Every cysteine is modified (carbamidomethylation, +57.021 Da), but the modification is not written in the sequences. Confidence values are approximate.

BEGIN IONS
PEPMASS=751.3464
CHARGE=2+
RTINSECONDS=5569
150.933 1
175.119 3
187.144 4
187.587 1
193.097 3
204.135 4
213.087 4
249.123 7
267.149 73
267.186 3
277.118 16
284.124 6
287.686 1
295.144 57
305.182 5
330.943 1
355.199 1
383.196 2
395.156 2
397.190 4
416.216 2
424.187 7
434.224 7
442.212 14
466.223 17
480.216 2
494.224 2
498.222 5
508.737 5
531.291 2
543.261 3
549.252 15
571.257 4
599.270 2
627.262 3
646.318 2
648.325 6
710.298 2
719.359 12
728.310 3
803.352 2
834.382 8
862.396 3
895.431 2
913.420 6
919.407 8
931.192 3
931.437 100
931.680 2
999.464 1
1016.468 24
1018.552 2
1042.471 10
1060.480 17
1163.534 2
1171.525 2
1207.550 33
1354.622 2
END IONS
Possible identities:
#1 FFFEPDAVDETGK	confident
Modified residues: none; Matched intensity: 83%; Bond coverage: 11 of 12; Protein: Fe2OG dioxygenase domain-containing protein (RvY_14073, A0A1D1VRT1); Location: 75-87; Species: Ramazzottius varieornatus; Neutral mass: 1500.678 Da
Ion assignments:
m/z 204.135: y2
m/z 305.182: y3
m/z 434.224: y4
m/z 549.252: y5
m/z 648.325: y6
m/z 719.359: y7
m/z 834.382: y8
m/z 931.437: y9
m/z 466.223: y9 2+
m/z 1060.480: y10
m/z 1207.550: y11
m/z 1354.622: y12
m/z 295.144: b2
m/z 442.212: b3
m/z 571.257: b4
m/z 416.216: y4-H2O
m/z 913.420: y9-H2O
m/z 1042.471: y10-H2O
m/z 267.149: a2
m/z 543.261: a4
m/z 213.087: PD internal
m/z 249.123: FE-CO internal
m/z 277.118: FE internal
m/z 284.124: PDA internal
m/z 383.196: PDAV internal
m/z 424.187: FFE internal
m/z 498.222: PDAVD internal
m/z 627.262: PDAVDE internal

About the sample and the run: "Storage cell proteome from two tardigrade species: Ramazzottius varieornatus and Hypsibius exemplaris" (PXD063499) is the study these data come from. Species in the dataset: Ramazzottius varieornatus and Hypsibius exemplaris. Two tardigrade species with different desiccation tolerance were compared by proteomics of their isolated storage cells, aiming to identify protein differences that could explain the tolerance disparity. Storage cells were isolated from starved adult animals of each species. Sample details: material: storage cells; treatment: starved 48 h. Enzyme: trypsin. The instrument was Orbitrap Exploris 480, and the fragmentation method was HCD.